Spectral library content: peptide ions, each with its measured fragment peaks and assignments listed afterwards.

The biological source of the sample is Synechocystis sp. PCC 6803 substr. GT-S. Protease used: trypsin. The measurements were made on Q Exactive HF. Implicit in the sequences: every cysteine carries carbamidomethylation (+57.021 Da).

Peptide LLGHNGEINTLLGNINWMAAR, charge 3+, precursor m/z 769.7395
120.081 13
129.102 24
130.086 12
136.076 19
147.113 42
175.119 14 y1
198.087 14
216.098 10
242.113 20
258.144 14
276.155 12
287.171 19
297.155 10
315.165 24
333.176 18
341.181 17
377.202 11
446.258 9
474.746 8 b9(2+)
502.761 9
503.276 9
516.268 30 b10-H2O(2+)
525.271 35 b10(2+)
559.306 10
603.306 12
606.242 9
612.310 11
616.812 10
624.250 15
625.321 8
625.819 11
627.342 16
634.316 18 y5
637.818 11
638.328 15
642.263 20
646.817 11
647.328 21
649.819 19
658.328 9
658.828 19
664.330 18
664.827 23
667.341 19
667.840 26
672.331 21
673.336 76
673.838 76
676.343 14
677.337 12
680.840 15
682.342 90
682.844 98
686.327 11
686.846 22
689.350 17
691.347 42
695.351 56
695.851 77
698.854 9
702.851 9
704.356 82
704.857 100
708.356 13
711.359 11
711.862 14
713.362 38
713.864 46
717.365 40
721.355 11 b7
725.838 8
726.369 27
726.871 38
730.318 11
735.372 26
737.341 9
748.347 44 y6
755.339 10
767.388 13
767.878 10
834.449 14 b8
843.401 9
861.433 14 y7
879.414 9
894.463 8
936.444 9
948.474 9 b9
975.485 18 y8
1015.484 13 y9-NH3
1022.496 10
1031.522 20 b19(2+)
1032.506 92 y9
1049.533 29 b10
1067.521 10
1093.545 12
1111.561 14
1112.549 8
1145.590 41 y10
1156.561 9
1162.622 13 b11
Confidence: 99%

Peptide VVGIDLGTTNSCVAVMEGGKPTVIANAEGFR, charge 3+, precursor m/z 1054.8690
229.118 4 internal ID
256.165 51 b3
270.181 4 internal VGI
286.140 22 internal GID
304.161 3
328.186 4
341.254 37 a4
369.250 13 b4
371.230 4
379.208 9 y3
385.208 18 internal VGID
399.222 7 internal GIDL
438.270 4
439.260 3
466.266 8 b5-H2O
470.298 5
484.276 40 b5
498.292 16
503.229 4
508.252 3 y4
541.302 5
552.339 5
555.314 3
569.367 9 a6
587.813 4 y11(2+)
589.283 5
597.360 14 b6
638.349 3
654.382 5 b7
693.331 5 y6
708.883 5 y14(2+)
737.419 3 b8-H2O
764.369 12 y7
773.419 5
773.904 4
838.468 3 b9-H2O
838.925 9 y16(2+)
839.426 11 y16(2+) isotope
877.457 10 y8
878.444 4
888.456 7 y17(2+)
893.774 4
920.448 4
923.978 8 y18(2+)
926.456 3
973.508 5 y19(2+)
976.507 4
977.158 4
977.818 4
982.826 5
989.158 4
1021.849 3 y30(3+)
1022.506 4
1043.199 6
1046.522 3
1048.887 4
1049.209 10
1050.179 4
1056.491 42
1097.046 16 y21(2+)
1118.520 3
1154.067 23 y22(2+)
1160.561 3
1174.622 62 y11
1177.600 3
1185.644 4
1196.057 4
1196.589 3
1204.594 33 y23(2+)
1227.905 3
1246.595 4 y24-NH3(2+)
1255.124 26 y24(2+)
1266.109 3
1266.594 4
1274.625 12 y25-H2O(2+)
1283.633 100 y25(2+)
1288.636 3
1298.709 4
1302.706 4 y12
1331.654 6 y26-NH3(2+)
1340.171 29 y26(2+)
1342.685 3
1359.740 4 y13
1388.676 9 y27-H2O(2+)
1397.678 58 y27(2+)
1400.162 6
1416.762 13 y14
1431.131 3
1454.726 5
1474.225 3 y29-NH3(2+)
1475.246 4
1482.729 21 y29(2+)
1545.802 9 y15
1676.843 17 y16
1775.898 5 y17
1846.933 6 y18
1847.965 7
1848.935 3
1860.885 3 b19
Confidence: 99%

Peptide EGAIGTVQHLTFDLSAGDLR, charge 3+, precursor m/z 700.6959
147.112 7
157.133 7
159.091 12
171.112 3
175.118 12 y1
178.052 9
187.071 11 b2
201.123 6
210.025 5
212.102 8
228.133 7
240.097 9 b3-H2O
258.108 21 b3
288.202 34 y2
325.186 20
343.159 9
343.199 7 internal AIGT
353.182 3 b4-H2O
379.207 3 internal QHL
418.102 10
438.107 7
460.251 7 y4
489.181 3
493.238 3
509.182 3
517.167 5
523.259 6
531.291 13 y5
583.179 8
587.281 7
596.780 4
617.308 3
618.321 32 y6
628.827 3
636.348 7
637.832 3
638.334 8
640.321 3
660.827 16
664.235 8
664.331 6 y12-NH3(2+)
669.321 10
669.830 39
672.846 7 y12(2+)
674.335 3
682.247 100
682.838 10
683.355 3
685.330 2 b13(2+)
687.353 2
691.339 3
691.845 16
693.340 2
694.378 11
702.359 18
702.847 19
703.357 22
731.407 14 y7
733.381 7 b14-NH3(2+)
733.871 2
737.388 3
782.883 3
783.385 3
786.410 3 y14(2+)
788.881 2
790.659 3
790.911 5
791.166 6
793.688 3
793.931 6
797.884 10
798.396 6
799.378 3
804.480 2
808.416 2
808.673 2
809.176 3
833.446 3
836.937 6 y15(2+)
844.433 4
846.423 12 y8
847.437 9
848.195 3
854.932 3
856.435 11 y16-H2O(2+)
865.443 29 y16(2+)
865.947 39 y16(2+) isotope
911.946 5
913.476 2 y17-NH3(2+)
921.986 9 y17(2+)
986.528 3
993.489 12 y9
999.491 8
1089.556 2 b11-H2O
1094.553 19 y10
1112.567 3
1192.548 3
1207.631 10 y11
1344.691 6 y12
1352.673 3
Confidence: 99%

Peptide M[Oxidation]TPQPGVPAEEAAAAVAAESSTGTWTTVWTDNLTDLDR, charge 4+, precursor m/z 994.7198
290.145 13 y2
403.231 14 y3
427.184 12 internal PAEE
474.202 20 b4
479.261 7 internal PQPGV
498.220 11 internal PAEEA
518.258 11 y4
524.257 3
529.242 6
559.774 5
569.257 13 internal PAEEAA
595.298 9
612.783 16
619.304 20 y5
628.299 3
639.293 8
640.295 16
645.329 5
646.319 5
648.299 23
672.427 3
674.815 6
680.335 7
680.851 5
683.819 34
709.333 19 b7-H2O
711.335 26
717.344 6
719.336 38
727.344 53 b7
732.387 6 y6
768.872 18
769.370 19
771.477 3
780.911 16
804.387 13
804.895 15
810.391 9
839.913 3
840.401 3
845.407 4
846.433 17 y7
848.397 8
881.435 5
893.444 5
903.416 3
926.474 9
933.539 7
947.462 7 y16(2+)
952.477 4
958.490 7
961.458 27 y8
964.487 6
997.452 100
1018.483 9
1019.502 5
1032.482 3 y18-H2O(2+)
1046.620 3
1062.506 47 y9
1071.578 3
1081.510 3
1085.501 5
1103.501 5
1110.043 3
1134.563 5
1149.535 6 y20(2+)
1176.544 4 y21-NH3(2+)
1185.553 5
1189.579 5
1204.586 5
1206.653 9
1212.555 5
1221.068 3
1225.565 4
1230.582 5 y10-H2O
1231.570 6 y10-NH3
1248.586 96 y10
1267.135 4
1295.600 7 b13
1312.622 5
1334.690 5
1335.710 4
1347.652 18 y11
1349.646 8
1355.765 5
1366.637 5 b14
1367.640 5 y26-H2O(2+)
1369.193 3
1369.690 6
1427.659 24
1437.668 8 b15
1448.709 20 y12
1536.729 3 b16
1537.736 6
1549.742 17 y13
1560.793 7
1653.753 5
1735.821 9 y14
1893.876 3 y16
1894.888 5 b20
Confidence: 99%